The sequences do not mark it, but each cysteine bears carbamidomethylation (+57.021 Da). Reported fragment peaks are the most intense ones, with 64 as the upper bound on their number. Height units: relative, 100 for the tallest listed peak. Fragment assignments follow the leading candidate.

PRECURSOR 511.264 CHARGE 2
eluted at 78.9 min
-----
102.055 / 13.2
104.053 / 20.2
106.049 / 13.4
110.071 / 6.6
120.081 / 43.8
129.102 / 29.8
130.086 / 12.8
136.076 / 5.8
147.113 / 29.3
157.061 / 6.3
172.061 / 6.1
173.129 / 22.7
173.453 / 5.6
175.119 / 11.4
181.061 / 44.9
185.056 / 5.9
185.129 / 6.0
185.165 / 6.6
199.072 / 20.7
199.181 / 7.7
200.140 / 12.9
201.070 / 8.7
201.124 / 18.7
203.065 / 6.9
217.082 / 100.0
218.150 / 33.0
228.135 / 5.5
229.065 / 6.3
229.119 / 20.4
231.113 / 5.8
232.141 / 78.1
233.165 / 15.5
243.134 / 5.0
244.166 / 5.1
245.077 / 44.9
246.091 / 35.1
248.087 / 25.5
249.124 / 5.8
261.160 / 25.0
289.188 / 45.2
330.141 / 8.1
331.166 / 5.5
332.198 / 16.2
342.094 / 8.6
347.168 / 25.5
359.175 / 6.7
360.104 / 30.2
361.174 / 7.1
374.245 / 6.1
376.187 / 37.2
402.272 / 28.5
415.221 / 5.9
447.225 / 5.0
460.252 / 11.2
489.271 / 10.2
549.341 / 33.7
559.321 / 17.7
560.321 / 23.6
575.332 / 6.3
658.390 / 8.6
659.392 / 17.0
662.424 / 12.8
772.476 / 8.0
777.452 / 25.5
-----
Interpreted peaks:
- 147.113: y1
- 218.150: y2
- 289.188: y3
- 402.272: y4
- 549.341: y5
- 662.424: y6
- 777.452: y7
- 245.077: b2
- 360.104: b3
- 129.102: y1-H2O
- 130.086: y1-NH3
- 200.140: y2-H2O
- 201.124: y2-NH3
- 342.094: b3-H2O
- 217.082: a2
- 332.198: internal FLA
- 374.245: internal LFL
- 376.187: internal DLF
- 489.271: internal DLFL
- 102.055: Imm-E
- 120.081: Imm-F
Proposed peptide: DEDLFLAAK [very strong]
Chemical formula: C46H72N10O16; Monoisotopic mass: 1020.5128 Da; Intensity explained: 50%; Bonds covered: 7 of 8; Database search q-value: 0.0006; From protein: Tyrosine phenol-lyase (tpl, Q8RHM6); Precursor neutral mass: 1020.513 Da

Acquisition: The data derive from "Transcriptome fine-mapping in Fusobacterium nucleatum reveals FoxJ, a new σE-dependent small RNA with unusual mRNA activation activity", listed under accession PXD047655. The biological material was derived from Fusobacterium nucleatum subsp. nucleatum ATCC 23726. Conditions of this sample: strain: ATCC 23726; material: cells; genome: NZ_CP028109.1. The peptides come from proteins digested with trypsin. The peptide ions were fragmented by HCD; the mass spectrometer was Orbitrap Fusion.